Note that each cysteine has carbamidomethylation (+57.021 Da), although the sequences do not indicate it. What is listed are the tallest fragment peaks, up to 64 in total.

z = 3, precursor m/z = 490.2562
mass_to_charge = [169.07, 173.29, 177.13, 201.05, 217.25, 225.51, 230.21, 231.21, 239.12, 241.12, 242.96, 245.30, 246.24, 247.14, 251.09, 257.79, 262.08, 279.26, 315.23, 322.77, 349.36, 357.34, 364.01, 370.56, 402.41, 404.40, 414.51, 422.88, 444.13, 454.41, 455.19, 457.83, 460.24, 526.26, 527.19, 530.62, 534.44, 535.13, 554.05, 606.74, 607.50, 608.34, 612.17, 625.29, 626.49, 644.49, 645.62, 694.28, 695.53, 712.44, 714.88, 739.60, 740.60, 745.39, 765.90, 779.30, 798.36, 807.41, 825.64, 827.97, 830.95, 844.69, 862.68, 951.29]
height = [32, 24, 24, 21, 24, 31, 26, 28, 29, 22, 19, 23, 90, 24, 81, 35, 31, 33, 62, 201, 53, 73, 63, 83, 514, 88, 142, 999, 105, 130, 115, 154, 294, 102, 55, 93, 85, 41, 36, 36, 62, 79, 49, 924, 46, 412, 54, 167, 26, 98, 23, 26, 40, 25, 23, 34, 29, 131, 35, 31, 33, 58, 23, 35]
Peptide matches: {"FSQYVSINQGVAR": "almost certain"}
Calculated mass: 1467.7470 Da; Error: -0.2 ppm; Source protein: Methyl-accepting chemotaxis protein McpB (mcpB, P39215); Position in protein: 99-111; Measured neutral mass: 1467.747 Da
Marked peaks:
217.25  b2-H2O
246.24  y2
322.77  y6++
402.41  y4
404.40  b7-H2O++
422.88  y8++
526.26  b4
530.62  y5
534.44  b9++
608.34  b5-NH3
625.29  b5
644.49  y6
645.62  y6 isotope
712.44  b6
807.41  b7-H2O
825.64  b7
844.69  y8

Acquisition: Organism of origin: Bacillus subtilis subsp. subtilis str. 168. Conditions of this sample: strain: 168; material: cells; medium: LB; extract: anti-FLAG affinity pull-down, in-gel tryptic digest. Digest: trypsin. Mass spectrometer: Q Exactive Plus. Fragment tolerance: 0.5 m/z.